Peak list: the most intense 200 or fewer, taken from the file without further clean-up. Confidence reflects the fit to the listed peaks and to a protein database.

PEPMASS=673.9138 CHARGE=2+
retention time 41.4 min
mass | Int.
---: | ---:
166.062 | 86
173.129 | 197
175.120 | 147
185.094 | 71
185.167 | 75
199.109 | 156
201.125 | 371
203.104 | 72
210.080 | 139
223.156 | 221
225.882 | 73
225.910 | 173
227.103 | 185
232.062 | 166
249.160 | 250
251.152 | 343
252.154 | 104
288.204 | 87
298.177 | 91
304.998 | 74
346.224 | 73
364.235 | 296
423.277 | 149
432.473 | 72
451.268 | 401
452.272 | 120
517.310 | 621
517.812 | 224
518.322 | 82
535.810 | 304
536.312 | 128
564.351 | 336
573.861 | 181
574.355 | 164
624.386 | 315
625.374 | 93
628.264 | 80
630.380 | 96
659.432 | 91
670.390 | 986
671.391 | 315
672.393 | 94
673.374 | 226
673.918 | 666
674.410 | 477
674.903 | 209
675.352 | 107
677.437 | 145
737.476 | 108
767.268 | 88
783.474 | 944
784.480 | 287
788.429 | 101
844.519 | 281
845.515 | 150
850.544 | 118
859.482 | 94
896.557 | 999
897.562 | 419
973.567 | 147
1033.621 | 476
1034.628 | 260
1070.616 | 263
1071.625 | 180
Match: EGGAVKKLYLLR
P(correct): 90%
Runners-up: n/a
PTMs: none | Formula: C62H107N17O16 | Mass error: +3.6 ppm | Explained intensity: 27%
Marked peaks: b7 at 670.390, b8 at 783.474, precursor^2 at 673.918, y4 at 564.351, b7 isotope at 671.391, b8 isotope at 784.480, y1 at 175.120, y5 at 677.437, b7 2nd isotope at 672.393, y2 at 288.204

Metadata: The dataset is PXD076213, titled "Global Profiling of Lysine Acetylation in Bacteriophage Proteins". Proteins were subjected to digestion with trypsin. For these measurements the instrument was Q Exactive HF and fragmentation was done by HCD.